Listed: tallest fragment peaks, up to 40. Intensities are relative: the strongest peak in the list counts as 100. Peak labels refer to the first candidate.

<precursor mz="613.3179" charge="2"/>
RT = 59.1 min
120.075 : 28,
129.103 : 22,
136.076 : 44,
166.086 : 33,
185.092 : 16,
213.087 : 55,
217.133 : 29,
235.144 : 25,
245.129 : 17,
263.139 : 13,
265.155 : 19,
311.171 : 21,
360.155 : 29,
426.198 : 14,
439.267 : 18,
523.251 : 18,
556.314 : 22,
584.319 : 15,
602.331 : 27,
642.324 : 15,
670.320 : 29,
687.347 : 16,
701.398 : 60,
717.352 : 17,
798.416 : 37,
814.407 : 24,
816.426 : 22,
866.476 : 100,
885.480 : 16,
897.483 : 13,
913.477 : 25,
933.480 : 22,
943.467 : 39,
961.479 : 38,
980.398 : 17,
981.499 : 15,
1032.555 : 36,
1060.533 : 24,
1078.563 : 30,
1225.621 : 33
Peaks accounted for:
* 166.086 = y1 +F
* 265.155 = y2 +V
* 556.314 = y4 +KY
* 866.476 = y7 +PNV
* 981.499 = y8 +D
* 1078.563 = y9 +P
* 245.129 = b2 +FP
* 360.155 = b3 +D
* 670.320 = b6 +PNV
* 798.416 = b7 +K
* 961.479 = b8 +Y
* 943.467 = b8-H2O
* 217.133 = a2
* 642.324 = a6
* 933.480 = a8
* 1225.621 = prec
* 185.092 = internal PD-CO
* 213.087 = internal PD
* 235.144 = internal YV-CO
* 263.139 = internal YV
* 311.171 = internal PNV
* 426.198 = internal DPNV
* 439.267 = internal PNVK
* 523.251 = internal PDPNV
* 602.331 = internal PNVKY
* 701.398 = internal PNVKYV
* 136.076 = imm. Y
Sequence: FPDPNVKYVF
Confidence: 0.99
Mods: none | Share of listed intensity explained: 75% | Cleavages seen: 7 of 9 | Protein: Upstream stimulatory factor 1 (USF1, P22415) | Residues: 42-51 | Organism: Homo sapiens | Measured neutral mass: 1224.621 Da

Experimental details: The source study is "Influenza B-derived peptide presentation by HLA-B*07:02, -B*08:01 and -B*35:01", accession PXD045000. Source species: Homo sapiens. Sample conditions: strain: C1R.B*35:01; material: B-lymphoblastoid cells; genotype: transfected with HLA-B*35:01; treatment: uninfected; extract: HLA class I peptides immunopurified with W6/32 antibody; fraction: pool 9. Data were acquired on peptides that had not been treated with a protease. Which instrument? Q Exactive.